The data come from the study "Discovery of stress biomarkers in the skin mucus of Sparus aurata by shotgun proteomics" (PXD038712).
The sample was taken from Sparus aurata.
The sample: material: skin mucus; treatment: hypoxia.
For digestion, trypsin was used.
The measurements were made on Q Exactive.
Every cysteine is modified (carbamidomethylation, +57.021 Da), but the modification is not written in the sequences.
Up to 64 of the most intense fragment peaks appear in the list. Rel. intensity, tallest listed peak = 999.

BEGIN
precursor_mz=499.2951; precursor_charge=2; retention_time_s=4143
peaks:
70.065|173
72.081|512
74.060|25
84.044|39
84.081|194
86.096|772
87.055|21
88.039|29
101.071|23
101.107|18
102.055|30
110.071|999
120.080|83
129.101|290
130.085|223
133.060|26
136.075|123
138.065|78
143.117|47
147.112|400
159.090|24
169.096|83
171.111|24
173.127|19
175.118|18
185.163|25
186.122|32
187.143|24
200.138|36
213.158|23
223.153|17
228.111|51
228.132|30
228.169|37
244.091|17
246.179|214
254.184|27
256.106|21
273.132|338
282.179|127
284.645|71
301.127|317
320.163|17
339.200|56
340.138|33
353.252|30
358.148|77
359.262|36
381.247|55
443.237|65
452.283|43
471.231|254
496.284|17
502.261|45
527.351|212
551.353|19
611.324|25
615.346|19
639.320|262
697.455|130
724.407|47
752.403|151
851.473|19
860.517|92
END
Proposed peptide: HYGIPAIVK
Confidence: 99%
Not ruled out: nothing close
Formula: C48H76N12O11 | Matched intensity: 89% | Cleavages seen: 8 of 8 | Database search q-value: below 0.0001 | From protein: Junction plakoglobin a (JUP, A0A671TTF4) | Protein positions: 466-474 | Organism: Sparus aurata | Observed mass: 996.576 Da
What each peak is: 147.112 [y1 +K], 246.179 [y2 +V], 359.262 [y3 +I], 527.351 [y5 +PA], 697.455 [y7 +GI], 860.517 [y8 +Y], 301.127 [b2 +HY], 358.148 [b3 +G], 471.231 [b4 +I], 284.645 [b5^2+ +P], 639.320 [b6 +A], 320.163 [b6^2+], 752.403 [b7 +I], 851.473 [b8 +V], 129.101 [y1-H2O], 130.085 [y1-NH3], 228.169 [y2-H2O], 340.138 [b3-H2O], 273.132 [a2], 443.237 [a4], 611.324 [a6], 724.407 [a7], 143.117 [int GI-CO], 169.096 [int PA], 171.111 [int GI], 185.163 [int IV-CO], 213.158 [int IV], 282.179 [int IPA], 339.200 [int GIPA], 381.247 [int PAIV], 70.065 [P immonium], 72.081 [V immonium], 84.081 [K-NH3 immonium], 86.096 [L/I immonium], 101.107 [K immonium], 110.071 [H immonium], 136.075 [Y immonium]